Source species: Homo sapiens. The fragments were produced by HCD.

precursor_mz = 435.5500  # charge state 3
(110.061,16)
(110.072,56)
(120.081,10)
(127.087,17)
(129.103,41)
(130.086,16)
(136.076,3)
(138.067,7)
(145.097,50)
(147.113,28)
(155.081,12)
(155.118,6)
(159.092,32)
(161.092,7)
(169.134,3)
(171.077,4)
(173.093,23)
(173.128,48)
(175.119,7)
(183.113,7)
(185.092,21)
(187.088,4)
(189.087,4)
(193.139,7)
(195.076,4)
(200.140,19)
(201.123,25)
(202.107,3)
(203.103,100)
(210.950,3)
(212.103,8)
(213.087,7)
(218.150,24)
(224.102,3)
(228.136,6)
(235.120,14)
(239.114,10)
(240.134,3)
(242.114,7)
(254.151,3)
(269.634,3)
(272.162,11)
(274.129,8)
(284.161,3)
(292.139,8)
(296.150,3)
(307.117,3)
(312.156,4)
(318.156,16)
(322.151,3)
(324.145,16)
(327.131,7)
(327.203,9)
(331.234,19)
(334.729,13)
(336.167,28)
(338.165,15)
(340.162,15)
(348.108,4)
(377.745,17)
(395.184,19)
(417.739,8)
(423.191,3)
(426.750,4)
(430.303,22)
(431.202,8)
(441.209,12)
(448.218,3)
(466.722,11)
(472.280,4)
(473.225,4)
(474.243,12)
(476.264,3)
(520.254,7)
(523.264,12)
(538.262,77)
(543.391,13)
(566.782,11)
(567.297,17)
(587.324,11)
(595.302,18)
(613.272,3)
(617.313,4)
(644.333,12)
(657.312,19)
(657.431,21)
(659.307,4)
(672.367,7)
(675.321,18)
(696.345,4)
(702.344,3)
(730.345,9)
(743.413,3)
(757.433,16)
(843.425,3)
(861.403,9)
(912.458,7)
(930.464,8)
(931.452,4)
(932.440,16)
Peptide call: ATSLAWHPTHPS (very strong, 99%)
Chemical formula: C59H85N17O17
Share of listed intensity explained: 59%
Source protein: DNA damage-binding protein 2 (DDB2, Q92466)
Position in protein: 114-125
Organism: Homo sapiens
Measured neutral mass: 1303.628 Da
Order not fixed by the main ion series: A1-T2, P11-S12
Ion assignments:
- 110.072: imm H
- 145.097: a(2)
- 155.081: b(2)-H2O
- 159.092: imm W
- 161.092: int(TS-CO)
- 171.077: int(TS-H2O)
- 173.093: b(2)
- 173.128: int(SL-CO)
- 183.113: int(SL-H2O)
- 185.092: y(2)-H2O
- 189.087: int(TS)
- 201.123: int(SL)
- 203.103: y(2)
- 212.103: y(4)-H2O^2+
- 235.120: int(HP)
- 239.114: int(TH)
- 242.114: b(3)-H2O
- 254.151: int(SLA-H2O)
- 269.634: y(5)^2+
- 272.162: int(SLA)
- 296.150: int(WH-CO)
- 318.156: int(HPT-H2O)
- 322.151: y(3)-H2O
- 324.145: int(WH)
- 336.167: int(HPT)
- 338.165: y(6)^2+
- 340.162: y(3)
- 395.184: int(AWH)
- 431.202: y(7)^2+
- 441.209: y(4)
- 466.722: y(8)^2+
- 473.225: int(HPTH)
- 474.243: b(9)-H2O^2+
- 520.254: y(5)-H2O
- 523.264: y(9)^2+
- 538.262: y(5)
- 566.782: y(10)^2+
- 657.312: y(6)-H2O
- 675.321: y(6)
- 861.403: y(7)
- 932.440: y(8)